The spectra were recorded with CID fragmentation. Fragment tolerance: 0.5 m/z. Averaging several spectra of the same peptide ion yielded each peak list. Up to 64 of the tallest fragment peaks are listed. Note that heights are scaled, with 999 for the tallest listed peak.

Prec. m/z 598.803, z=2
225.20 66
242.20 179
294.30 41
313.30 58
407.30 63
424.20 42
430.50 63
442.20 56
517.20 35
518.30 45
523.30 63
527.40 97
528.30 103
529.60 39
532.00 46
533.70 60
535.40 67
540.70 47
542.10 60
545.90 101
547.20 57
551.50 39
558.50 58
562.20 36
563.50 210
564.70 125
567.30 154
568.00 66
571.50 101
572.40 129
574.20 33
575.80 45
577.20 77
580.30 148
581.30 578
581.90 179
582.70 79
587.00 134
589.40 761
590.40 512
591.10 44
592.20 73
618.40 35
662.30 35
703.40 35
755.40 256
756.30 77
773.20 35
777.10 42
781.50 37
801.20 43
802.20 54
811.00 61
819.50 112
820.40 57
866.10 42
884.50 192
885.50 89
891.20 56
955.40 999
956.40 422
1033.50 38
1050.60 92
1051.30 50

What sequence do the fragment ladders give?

In neutral form, the 2+ precursor at m/z 598.803 has a mass of 1195.591 Da.

Take water plus a proton (19.018) as the start and read the y series from the C-terminus:
y2 294.30: +275.28 = a gap that may be F + K/Q, or K/Q + M(+15.99) (this step gives no order)
y3 407.30: +113.00 = L/I
y4 535.40: +128.10 = K/Q
y6 755.40: +220.00 = a gap that may be G + Y (this step gives no order)
y7 884.50: +129.10 = E
y8 955.40: +70.90 = A
Delta mass, final y ion to intact peptide (MH+): 241.20 = a gap that may be K/Q + L/I (this step gives no order)

b ladder (N-terminus first), start = proton (1.007):
b2 242.20: +241.19 = a gap that may be K/Q + L/I (this step gives no order)
b3 313.30: +71.10 = A
b4 442.20: +128.90 = E
b6 662.30: +220.10 = a gap that may be G + Y (this step gives no order)
b? 1050.60: +388.30 = an unresolved gap
The last b ion falls 127.99 short of MH+ minus water, which corresponds to K/Q

The complement of y 294.30 lies 147.29 from b 1050.60: maybe F, or M(+15.99)

Reading, N- to C-terminus: <gap 241.19>AE<gap 220.10>(K/Q)L<gap 147.29>(K/Q) (unresolved stretches are given as masses). Mass does not tell L from I, so L stands for either.

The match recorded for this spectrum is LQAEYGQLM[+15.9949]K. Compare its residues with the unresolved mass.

The gap of 241.19 is LQ, calculated 241.143.
The gap of 220.10 is YG, calculated 220.085.
The gap of 147.29 is M[+15.9949], calculated 147.035.
The whole peptide comes to 1195.591 Da, against 1195.591 measured.

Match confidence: confident
Peak labels: y2 294.30, y3 407.30, y4 535.40, y6 755.40, y7 884.50, y8 955.40, b2 242.20, b3 313.30, b4 442.20, b6 662.30, b9 1050.60, y4-NH3 518.30, b2-NH3 225.20, b4-H2O 424.20, b9-NH3 1033.50, parent-H2O 2+ 589.40, y6 isotope 756.30, y8 isotope 956.40